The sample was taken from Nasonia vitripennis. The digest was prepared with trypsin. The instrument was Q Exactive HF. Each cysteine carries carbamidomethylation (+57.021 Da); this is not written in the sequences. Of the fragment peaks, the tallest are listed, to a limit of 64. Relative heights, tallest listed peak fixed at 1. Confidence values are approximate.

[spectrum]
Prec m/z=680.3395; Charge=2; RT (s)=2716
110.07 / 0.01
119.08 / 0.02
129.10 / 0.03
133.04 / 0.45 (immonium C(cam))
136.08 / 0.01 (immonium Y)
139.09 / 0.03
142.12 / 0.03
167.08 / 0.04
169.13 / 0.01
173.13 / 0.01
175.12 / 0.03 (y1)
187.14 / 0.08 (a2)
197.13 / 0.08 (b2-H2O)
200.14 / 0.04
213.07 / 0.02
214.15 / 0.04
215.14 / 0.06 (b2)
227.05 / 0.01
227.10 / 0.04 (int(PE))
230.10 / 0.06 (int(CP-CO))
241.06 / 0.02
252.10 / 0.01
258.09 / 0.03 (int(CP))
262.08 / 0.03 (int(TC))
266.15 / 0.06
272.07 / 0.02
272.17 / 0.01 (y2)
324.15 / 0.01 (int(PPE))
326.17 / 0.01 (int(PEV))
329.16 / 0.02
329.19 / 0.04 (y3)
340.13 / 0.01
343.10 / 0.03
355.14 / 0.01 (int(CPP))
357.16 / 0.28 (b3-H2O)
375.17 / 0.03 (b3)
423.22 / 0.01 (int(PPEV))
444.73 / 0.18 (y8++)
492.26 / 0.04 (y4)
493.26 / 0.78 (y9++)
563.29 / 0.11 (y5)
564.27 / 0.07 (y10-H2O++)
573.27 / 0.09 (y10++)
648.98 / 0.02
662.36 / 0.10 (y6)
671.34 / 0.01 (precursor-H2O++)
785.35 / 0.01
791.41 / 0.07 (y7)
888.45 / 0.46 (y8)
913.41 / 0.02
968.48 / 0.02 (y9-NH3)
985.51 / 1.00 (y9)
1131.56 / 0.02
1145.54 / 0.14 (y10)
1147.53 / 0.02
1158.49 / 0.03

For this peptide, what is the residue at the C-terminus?
Arginine [R].

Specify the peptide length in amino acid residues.
12 residues.

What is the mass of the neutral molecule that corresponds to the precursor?
M = (m/z − 1.00728) × 2 = 1358.664 Da.

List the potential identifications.
LTCPPEVAYGPR
ID confidence: very high, 99%

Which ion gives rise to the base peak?
The ion at m/z 985.51 is y9, corresponding to the last 9 residues (PPEVAYGPR), charge 1+.

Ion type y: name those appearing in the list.
y1, y2, y3, y4, y5, y6, y7, y8, y9 and y10.

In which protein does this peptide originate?
peptidylprolyl isomerase (100119136, A0A7M7HDK8), residues 75 to 86.